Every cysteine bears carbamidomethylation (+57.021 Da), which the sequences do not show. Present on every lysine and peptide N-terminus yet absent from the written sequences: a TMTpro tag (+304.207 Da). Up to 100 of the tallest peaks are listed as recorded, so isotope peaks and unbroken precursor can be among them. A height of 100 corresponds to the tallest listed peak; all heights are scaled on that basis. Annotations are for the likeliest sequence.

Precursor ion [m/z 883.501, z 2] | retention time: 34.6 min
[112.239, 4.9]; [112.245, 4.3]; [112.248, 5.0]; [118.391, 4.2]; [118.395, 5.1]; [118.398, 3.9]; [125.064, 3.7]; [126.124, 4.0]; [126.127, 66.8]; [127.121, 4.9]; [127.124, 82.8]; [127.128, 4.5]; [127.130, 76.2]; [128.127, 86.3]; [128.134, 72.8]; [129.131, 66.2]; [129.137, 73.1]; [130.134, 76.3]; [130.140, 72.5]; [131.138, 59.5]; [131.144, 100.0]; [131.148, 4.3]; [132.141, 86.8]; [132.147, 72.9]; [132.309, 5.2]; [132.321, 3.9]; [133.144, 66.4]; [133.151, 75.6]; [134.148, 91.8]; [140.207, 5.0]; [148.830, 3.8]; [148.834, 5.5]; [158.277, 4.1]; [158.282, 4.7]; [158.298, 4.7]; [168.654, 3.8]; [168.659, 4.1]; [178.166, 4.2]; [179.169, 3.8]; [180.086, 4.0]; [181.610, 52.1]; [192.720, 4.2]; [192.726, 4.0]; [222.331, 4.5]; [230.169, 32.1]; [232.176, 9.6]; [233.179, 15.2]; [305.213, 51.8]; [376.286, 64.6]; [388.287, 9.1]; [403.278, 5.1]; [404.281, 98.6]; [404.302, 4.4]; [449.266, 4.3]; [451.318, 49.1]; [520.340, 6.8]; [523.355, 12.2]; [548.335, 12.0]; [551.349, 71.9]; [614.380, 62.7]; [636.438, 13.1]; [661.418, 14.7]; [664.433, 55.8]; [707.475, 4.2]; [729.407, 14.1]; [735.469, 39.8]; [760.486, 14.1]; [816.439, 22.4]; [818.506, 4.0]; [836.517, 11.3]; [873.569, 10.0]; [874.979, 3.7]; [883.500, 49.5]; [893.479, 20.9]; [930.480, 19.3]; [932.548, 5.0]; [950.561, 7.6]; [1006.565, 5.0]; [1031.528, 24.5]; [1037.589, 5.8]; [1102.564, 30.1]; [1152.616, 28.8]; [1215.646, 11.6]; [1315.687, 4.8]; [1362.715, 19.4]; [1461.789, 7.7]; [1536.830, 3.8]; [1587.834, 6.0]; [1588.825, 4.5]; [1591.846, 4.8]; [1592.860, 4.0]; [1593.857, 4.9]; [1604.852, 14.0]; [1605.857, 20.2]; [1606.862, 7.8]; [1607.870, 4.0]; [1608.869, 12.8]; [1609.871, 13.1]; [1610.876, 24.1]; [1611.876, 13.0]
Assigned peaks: 451.318 y1; 614.380 y2; 729.407 y3; 816.439 y4; 930.480 y5; 1031.528 y6; 1102.564 y7; 1215.646 y8; 1362.715 y9; 404.281 b1; 551.349 b2; 664.433 b3; 735.469 b4; 836.517 b5; 950.561 b6; 1037.589 b7; 1152.616 b8; 1315.687 b9; 818.506 b5-H2O; 932.548 b6-H2O; 376.286 a1; 523.355 a2; 636.438 a3; 707.475 a4; 874.979 p-NH3++; 883.500 p++; 305.213 whole tag; 126.124 tag reporter; 126.127 tag reporter; 127.121 tag reporter; 127.124 tag reporter; 127.128 tag reporter; 127.130 tag reporter; 128.127 tag reporter; 128.134 tag reporter; 129.131 tag reporter; 129.137 tag reporter; 130.134 tag reporter; 130.140 tag reporter; 131.138 tag reporter; 131.144 tag reporter; 131.148 tag reporter; 132.141 tag reporter; 132.147 tag reporter; 133.144 tag reporter; 133.151 tag reporter; 134.148 tag reporter
Likeliest peptide: VFLATNSDYK
Est. probability: 0.99
Lower-ranked matches: none
Calculated monoisotopic mass: 1764.9907 Da; Explained intensity: 81%; Bonds covered: 9 of 9; Organism: Homo sapiens; Measured neutral mass: 1764.987 Da; Order taken from the database: none

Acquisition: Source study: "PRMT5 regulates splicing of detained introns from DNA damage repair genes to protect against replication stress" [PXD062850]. Species sampled: Homo sapiens. Sample conditions: material: Merkel cell carcinoma cells. For digestion, trypsin was used. Instrument: Orbitrap Eclipse, HCD.